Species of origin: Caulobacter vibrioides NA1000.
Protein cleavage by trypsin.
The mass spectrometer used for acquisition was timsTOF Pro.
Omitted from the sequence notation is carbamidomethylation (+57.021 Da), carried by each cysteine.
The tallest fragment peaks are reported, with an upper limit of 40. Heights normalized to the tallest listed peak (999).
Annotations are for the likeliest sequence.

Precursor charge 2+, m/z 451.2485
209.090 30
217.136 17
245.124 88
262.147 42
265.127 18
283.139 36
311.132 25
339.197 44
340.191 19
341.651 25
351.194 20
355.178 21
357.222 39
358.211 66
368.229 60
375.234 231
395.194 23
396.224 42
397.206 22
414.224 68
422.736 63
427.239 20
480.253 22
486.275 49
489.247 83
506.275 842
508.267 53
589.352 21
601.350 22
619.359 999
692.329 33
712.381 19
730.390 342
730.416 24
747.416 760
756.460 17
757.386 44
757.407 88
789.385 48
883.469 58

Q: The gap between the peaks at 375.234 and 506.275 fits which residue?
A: The gap amounts to 131.041; the matching residue is methionine (M) at residue mass 131.040.

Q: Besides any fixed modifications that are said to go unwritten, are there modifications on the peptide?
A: No, none to report.

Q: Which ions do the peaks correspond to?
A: y2 +SR at 262.147, y3 +L at 375.234, y4 +M at 506.275, y5 +I at 619.359, y6 +Q at 747.416, y7++ +P at 422.736, b3 +GPQ at 283.139, b4 +I at 396.224, y2-NH3 at 245.124, y3-H2O at 357.222, y3-NH3 at 358.211, y4-NH3 at 489.247, y5-H2O at 601.350, y6-NH3 at 730.390, y7-NH3++ at 414.224, b3-H2O at 265.127, a4 at 368.229, internal QIML at 486.275

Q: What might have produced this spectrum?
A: GPQIMLSR, secure

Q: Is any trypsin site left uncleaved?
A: It has none.

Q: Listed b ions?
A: b3 and b4.

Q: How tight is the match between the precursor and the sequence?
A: The m/z calculates to 451.2498, so the error is -3.0 ppm.